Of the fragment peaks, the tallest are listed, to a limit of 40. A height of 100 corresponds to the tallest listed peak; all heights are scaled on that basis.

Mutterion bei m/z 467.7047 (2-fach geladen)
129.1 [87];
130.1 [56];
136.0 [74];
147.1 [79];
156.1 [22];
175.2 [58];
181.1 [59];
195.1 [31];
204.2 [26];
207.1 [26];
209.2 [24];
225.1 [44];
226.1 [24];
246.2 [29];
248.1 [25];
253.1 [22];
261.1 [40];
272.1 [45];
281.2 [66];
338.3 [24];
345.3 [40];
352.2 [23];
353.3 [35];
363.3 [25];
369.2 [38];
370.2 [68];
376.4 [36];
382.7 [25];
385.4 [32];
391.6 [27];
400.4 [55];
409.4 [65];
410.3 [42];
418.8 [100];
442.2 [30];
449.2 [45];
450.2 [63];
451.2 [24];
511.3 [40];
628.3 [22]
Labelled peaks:
mz,ion
129.1,y1-H2O
147.1,y1
207.1,b2-H2O
225.1,b2
248.1,y2
345.3,y3
418.8,prec-H3PO4^2
Proposed peptide: HST[+79.9663]PSPTK
Match probability: 65%
Other contenders: HS[+79.9663]TPSPTK (confidence 20%); HSTPS[+79.9663]PTK (confidence 15%)
These differ only in where the modification sits.
Protein match: E3 SUMO-protein ligase RanBP2 (Ranbp2, Q9ERU9)
Protein positions: 777-784
Species: Mus musculus
Neutral mass: 933.395 Da

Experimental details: The sample analysed here came from Mus musculus. Measured on Orbitrap Fusion Lumos. Fragments were measured at unit resolution, so match them within 0.5 m/z.